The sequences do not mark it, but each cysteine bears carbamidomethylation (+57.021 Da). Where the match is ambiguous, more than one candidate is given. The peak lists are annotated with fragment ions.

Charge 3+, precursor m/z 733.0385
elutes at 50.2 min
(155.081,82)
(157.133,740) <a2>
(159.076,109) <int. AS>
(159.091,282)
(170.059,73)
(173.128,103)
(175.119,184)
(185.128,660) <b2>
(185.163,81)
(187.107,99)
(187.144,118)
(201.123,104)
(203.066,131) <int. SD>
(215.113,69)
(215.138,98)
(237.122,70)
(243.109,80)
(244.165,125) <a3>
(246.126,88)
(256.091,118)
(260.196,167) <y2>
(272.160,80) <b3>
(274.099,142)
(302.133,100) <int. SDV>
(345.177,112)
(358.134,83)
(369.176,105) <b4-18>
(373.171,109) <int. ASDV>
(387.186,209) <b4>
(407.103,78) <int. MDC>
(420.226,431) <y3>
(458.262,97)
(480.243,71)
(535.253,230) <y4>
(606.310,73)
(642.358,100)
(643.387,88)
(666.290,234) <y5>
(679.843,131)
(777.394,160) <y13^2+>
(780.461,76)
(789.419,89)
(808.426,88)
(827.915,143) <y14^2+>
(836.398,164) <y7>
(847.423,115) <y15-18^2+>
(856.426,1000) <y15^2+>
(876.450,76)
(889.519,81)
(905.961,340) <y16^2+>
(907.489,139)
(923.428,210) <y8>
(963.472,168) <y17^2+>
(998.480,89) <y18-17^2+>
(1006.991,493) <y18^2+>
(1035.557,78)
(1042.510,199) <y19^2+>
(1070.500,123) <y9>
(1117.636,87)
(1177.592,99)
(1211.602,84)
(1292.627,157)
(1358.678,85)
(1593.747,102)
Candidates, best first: {"LASDVGTGK[Trimethyl]QQFSGLMDCLK": "85%"}
Mods: trimethylation on K9 | Formula: C94H157N25O31S2 | Monoisotopic mass: 2196.0919 Da | Taxon: Phaeodactylum tricornutum | Precursor neutral mass: 2196.094 Da

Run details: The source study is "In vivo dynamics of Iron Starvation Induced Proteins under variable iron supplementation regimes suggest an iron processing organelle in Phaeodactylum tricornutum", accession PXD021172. The specimen is from Phaeodactylum tricornutum. The protease used was trypsin. Tandem mass spectra were obtained on Q Exactive Plus.